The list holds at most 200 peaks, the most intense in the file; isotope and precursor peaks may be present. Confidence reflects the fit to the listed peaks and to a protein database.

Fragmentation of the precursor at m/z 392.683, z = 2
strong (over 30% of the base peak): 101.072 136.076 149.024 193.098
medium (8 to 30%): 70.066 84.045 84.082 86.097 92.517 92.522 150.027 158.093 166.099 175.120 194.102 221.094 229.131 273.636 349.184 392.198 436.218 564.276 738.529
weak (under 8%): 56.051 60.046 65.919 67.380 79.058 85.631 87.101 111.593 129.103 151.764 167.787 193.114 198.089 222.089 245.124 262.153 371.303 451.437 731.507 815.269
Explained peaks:
136.076 imm(Y)
193.098 a2
101.072 imm(Q)
436.218 y4
273.636 y5-H2O++
84.045 imm(Q-NH3)
175.120 y1
158.093 y1-NH3
349.184 y3
221.094 b2
564.276 y5
194.102 a2 M+1
60.046 imm(S)
262.153 y2
245.124 y2-NH3
Peptide candidates:
  GYQSSSR: high
Mods: none | Calculated monoisotopic mass: 783.3511 Da | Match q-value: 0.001 | Precursor neutral mass: 783.351 Da | Termini: one end was not made by the enzyme | Order taken from the database: G1-Y2

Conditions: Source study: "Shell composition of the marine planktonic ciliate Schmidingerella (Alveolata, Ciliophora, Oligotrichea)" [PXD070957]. Experimental condition: organism: Schmidingerella; strain: SPMC 176; material: shells; medium: artificial seawater with f/2 medium, fed Heterocapsa triquetra and Isochrysis galbana; extract: proteinase K then trypsin digest. Proteins were proteolysed with trypsin. Fragmentation was carried out by HCD, with Q Exactive as the instrument.